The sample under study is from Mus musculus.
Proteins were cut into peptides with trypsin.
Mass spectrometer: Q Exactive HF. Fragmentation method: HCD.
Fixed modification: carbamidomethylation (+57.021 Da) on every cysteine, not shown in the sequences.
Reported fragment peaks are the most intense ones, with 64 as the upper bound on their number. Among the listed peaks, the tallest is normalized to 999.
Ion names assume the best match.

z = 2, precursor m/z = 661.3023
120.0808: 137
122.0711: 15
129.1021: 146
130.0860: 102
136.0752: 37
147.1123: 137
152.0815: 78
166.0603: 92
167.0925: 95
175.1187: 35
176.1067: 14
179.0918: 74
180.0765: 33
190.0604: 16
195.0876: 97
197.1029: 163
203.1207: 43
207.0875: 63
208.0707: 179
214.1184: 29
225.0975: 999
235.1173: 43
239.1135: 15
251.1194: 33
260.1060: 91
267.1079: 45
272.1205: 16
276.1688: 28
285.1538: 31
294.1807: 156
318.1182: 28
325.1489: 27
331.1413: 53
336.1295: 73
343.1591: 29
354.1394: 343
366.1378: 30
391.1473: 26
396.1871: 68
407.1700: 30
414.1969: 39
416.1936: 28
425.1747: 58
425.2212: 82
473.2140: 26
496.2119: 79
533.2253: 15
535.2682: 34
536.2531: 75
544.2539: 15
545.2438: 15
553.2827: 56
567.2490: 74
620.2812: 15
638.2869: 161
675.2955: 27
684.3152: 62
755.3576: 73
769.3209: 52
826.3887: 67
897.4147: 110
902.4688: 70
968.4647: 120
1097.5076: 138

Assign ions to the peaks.
ion	m/z
y1	147.1123
y2	294.1807
y3	425.2212
y4	553.2827
y5	684.3152
y6	755.3576
y7	826.3887
y8	897.4147
y9	968.4647
y10	1097.5076
b2	225.0975
b3	354.1394
b4	425.1747
b5	496.2119
b6	567.2490
b7	638.2869
b8	769.3209
y1-H2O	129.1021
y1-NH3	130.0860
y2-H2O	276.1688
y4-H2O	535.2682
y4-NH3	536.2531
b2-H2O	207.0875
b3-H2O	336.1295
b4-H2O	407.1700
b7-H2O	620.2812
a2	197.1029
internal AAA	214.1184
internal HE-CO	239.1135
internal MQ	260.1060
internal HE	267.1079
internal EAA	272.1205
internal AAAA	285.1538
internal AMQ	331.1413
internal EAAA	343.1591
internal MQM	391.1473
imm(F)	120.0808

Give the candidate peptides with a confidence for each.
SHEAAAAMQMFK
Est. probability: 0.99

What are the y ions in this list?
y1, y2, y3, y4, y5, y6, y7, y8, y9 and y10.

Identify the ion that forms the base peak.
The m/z 225.0975 peak is b2, meaning the first 2 residues (SH), charge 1+.